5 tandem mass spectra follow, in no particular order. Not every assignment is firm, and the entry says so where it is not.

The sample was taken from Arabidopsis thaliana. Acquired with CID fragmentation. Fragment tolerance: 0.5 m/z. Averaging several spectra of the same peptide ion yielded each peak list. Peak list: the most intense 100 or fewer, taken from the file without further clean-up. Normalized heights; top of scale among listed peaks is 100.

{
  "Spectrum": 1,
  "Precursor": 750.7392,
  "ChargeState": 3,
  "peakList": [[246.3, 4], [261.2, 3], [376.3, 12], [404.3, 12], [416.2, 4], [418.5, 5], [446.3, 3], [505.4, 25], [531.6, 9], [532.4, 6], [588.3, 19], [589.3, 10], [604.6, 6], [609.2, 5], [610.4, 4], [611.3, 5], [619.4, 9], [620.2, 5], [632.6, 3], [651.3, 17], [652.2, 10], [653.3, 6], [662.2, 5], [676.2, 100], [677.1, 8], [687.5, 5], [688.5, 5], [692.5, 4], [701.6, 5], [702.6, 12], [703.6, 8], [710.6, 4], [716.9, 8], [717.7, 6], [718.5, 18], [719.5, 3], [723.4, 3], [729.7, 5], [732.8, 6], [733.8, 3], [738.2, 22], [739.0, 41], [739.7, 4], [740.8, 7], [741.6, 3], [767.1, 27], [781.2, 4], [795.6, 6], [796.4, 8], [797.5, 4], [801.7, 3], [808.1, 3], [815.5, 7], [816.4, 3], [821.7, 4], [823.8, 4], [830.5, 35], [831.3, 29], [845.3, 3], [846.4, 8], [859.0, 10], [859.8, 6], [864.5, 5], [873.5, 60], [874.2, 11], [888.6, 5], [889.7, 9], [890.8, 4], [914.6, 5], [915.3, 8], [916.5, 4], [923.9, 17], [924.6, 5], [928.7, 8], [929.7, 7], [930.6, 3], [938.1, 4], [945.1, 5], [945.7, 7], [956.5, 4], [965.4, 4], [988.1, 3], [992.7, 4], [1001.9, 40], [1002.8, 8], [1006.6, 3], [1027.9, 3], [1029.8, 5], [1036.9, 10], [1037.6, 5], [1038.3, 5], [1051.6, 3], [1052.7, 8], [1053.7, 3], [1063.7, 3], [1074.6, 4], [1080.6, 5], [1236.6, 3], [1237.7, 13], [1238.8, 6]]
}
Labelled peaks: 404.3 y3, 505.4 y4, 718.5 y6, 1074.6 y9, 889.7 y16++, 938.1 y17++, 376.3 b1, 1006.6 b7, 1063.7 b8, 767.1 b12++, 873.5 b14++, 923.9 b15++, 719.5 y6 iso1
Matches:
1) (+304.21)-APFTN(+0.98)GLGLENINVTTQR (0.90)
Formula: C91[13C]7H160N27[15N]O32
Protein match: Dihydrolipoyl dehydrogenase 2, chloroplastic (LPD2, F4JLP5)
Location: 356-373
Taxon: Arabidopsis thaliana

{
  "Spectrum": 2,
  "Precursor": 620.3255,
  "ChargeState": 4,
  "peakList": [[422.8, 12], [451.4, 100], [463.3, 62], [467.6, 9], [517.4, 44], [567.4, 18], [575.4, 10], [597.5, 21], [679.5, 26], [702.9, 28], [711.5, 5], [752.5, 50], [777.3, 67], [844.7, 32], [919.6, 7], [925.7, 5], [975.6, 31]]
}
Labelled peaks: 451.4 y1, 463.3 y5++, 752.5 y9++, 517.4 b2, 844.7 b5, 422.8 b5++, 975.6 b6, 777.3 b10++, 711.5 b4-H2O
Matches:
1) (+304.21)-LVVLDMYTQWC(+57.02)GPC(+57.02)K(+304.21) (0.45)
2) (+304.21)-IVVLDMYTQWC(+57.02)GPC(+57.02)K(+304.21) (0.45)
I/L variants: identical fragment masses.

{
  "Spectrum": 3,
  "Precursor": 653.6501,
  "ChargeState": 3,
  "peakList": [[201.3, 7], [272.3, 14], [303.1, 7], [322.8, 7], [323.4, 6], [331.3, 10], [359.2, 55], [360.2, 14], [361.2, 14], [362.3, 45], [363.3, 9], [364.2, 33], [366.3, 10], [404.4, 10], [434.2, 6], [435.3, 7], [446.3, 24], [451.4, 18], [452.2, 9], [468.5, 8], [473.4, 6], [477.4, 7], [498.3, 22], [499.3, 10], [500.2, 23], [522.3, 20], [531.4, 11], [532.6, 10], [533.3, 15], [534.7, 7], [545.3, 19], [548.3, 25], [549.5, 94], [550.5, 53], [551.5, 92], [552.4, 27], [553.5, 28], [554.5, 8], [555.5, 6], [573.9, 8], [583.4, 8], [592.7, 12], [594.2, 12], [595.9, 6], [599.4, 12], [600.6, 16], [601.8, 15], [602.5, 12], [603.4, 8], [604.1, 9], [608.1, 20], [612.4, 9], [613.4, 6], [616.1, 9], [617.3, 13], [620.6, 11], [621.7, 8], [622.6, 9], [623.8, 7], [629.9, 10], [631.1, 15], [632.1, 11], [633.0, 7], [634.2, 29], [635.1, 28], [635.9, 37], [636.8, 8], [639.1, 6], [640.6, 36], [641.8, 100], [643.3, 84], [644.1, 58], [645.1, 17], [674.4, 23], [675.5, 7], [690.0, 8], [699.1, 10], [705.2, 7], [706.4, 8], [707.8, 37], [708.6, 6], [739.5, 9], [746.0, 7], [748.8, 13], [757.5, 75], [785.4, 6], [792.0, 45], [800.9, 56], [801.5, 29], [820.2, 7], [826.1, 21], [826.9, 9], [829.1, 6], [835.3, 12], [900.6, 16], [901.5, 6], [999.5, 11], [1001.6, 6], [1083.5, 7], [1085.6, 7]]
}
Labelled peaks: 272.3 y2, 359.2 y3, 446.3 y4, 545.3 y5, 674.4 y6, 608.1 b9++, 643.3 b10++, 707.8 b11++, 757.5 b12++, 800.9 b13++, 1083.5 b8-NH3, 699.1 b11-H2O++, 792.0 b13-H2O++, 360.2 y3 iso1, 675.5 y6 iso1
Matches:
1) (+304.21)-FGDSSSSQNAEVSSPR (0.90)
Formula: C73[13C]7H127N24[15N]O32
Protein match: Single-stranded DNA-binding protein WHY3, chloroplastic (WHY3, Q66GR6)
Location: 69-84
Taxon: Arabidopsis thaliana

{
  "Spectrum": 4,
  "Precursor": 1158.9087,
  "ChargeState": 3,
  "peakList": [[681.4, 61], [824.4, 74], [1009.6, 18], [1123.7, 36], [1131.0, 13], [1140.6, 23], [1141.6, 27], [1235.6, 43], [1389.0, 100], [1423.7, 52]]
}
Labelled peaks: 681.4 y3, 1423.7 y9, 1009.6 b7, 1235.6 b9, 1389.0 b23-H2O++
Matches:
1) (+304.21)-SC(+57.02)ISEGAIIEDSLLMGADYYETATEK(+304.21) (0.60)

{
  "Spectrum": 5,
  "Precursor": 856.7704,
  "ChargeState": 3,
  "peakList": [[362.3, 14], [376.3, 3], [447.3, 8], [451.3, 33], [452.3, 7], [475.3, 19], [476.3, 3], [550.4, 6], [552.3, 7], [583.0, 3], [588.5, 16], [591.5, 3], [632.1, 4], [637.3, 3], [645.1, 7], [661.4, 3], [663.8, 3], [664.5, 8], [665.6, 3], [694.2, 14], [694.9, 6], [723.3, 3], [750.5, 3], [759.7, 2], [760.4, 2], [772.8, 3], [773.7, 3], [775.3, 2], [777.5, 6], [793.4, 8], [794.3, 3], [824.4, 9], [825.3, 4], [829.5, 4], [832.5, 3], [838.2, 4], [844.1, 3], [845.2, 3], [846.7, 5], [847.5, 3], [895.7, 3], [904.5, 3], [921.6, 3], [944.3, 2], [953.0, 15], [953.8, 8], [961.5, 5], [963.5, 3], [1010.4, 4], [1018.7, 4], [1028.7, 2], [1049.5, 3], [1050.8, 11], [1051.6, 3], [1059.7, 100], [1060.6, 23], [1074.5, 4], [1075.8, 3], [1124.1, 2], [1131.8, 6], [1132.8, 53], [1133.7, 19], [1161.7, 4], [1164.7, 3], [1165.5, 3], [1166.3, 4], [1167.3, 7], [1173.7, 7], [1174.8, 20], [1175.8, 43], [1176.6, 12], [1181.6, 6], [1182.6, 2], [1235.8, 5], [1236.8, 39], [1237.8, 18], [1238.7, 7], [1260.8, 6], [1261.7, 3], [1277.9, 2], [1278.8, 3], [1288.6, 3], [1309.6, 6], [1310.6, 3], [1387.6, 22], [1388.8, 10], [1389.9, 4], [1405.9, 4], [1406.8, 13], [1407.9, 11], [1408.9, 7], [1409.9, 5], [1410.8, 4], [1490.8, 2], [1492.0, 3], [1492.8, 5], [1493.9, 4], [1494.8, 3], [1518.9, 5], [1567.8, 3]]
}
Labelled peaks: 451.3 y1, 550.4 y2, 664.5 y3, 793.4 y4, 921.6 y5, 1181.6 y7, 1175.8 b7, 588.5 b7++, 1288.6 b8, 1387.6 b9, 824.4 b11++, 953.0 b13++, 1059.7 b15++, 694.2 b3 or b9++, 1050.8 y6 or b15-H2O++, 452.3 y1 iso1, 665.6 y3 iso1, 794.3 y4 iso1, 1176.6 b7 iso1, 1182.6 y7 iso1, 1388.8 b9 iso1
Matches:
1) (+304.21)-LM(+15.99)EYGNM(+15.99)LVMEQENVK(+304.21) (0.99)
Formula: C96[13C]14H182N26[15N]2O35S3
Protein match: Ribulose bisphosphate carboxylase/oxygenase activase, chloroplastic (RCA, P10896)
Location: 393-408
Taxon: Arabidopsis thaliana